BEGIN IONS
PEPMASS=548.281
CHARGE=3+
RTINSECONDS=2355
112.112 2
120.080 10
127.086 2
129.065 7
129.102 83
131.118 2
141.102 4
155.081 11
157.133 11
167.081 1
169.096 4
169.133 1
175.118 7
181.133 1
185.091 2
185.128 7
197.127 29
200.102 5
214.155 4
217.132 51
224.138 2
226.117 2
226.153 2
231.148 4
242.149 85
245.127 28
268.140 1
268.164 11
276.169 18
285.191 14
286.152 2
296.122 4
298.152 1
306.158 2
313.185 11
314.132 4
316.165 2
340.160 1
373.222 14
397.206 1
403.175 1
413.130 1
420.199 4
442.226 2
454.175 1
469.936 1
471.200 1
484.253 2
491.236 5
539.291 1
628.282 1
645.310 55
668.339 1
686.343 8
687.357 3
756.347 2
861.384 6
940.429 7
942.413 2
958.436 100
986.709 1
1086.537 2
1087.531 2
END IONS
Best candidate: GALAPFKPSEPGANMR
Assignment confidence: 0.99
Modifications: none | Calculated monoisotopic mass: 1641.8297 Da | Protein match: Coiled-coil domain-containing protein 146 (CCDC146, Q8IYE0) | Protein positions: 928-943 | Protein's organism: Homo sapiens | Neutral mass: 1641.821 Da | Stretches of unproven order: G1-A2, P5-F6, S9-E10, P11-G12
Interpreted peaks:
175.12  y1
306.16  y2
420.20  y3
491.24  y4
645.31  y6
861.38  y8
958.44  y9
1086.54  y10
129.07  b2
242.15  b3
313.19  b4
403.18  y3-NH3
628.28  y6-NH3
756.35  y7-H2O
940.43  y9-H2O
224.14  b3-H2O
539.29  b6-H2O
214.16  a3
285.19  a4
127.09  int(PG-CO)
141.10  int(AP-CO)
155.08  int(PG)
157.13  int(AL-CO)
167.08  int(PS-H2O)
169.10  int(AP)
185.09  int(PS)
185.13  int(AL)
217.13  int(PF-CO)
226.12  int(PGA)
226.15  int(KP)
245.13  int(PF)
276.17  int(FK)
296.12  int(PSE-H2O)
314.13  int(PSE)
316.17  int(APF)
340.16  int(PGAN)
373.22  int(PFK)
442.23  int(KPSE)
471.20  int(PGANM)
686.34  int(PFKPSE)
120.08  F immonium

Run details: Sample organism: Homo sapiens. Spectra were acquired by HCD fragmentation.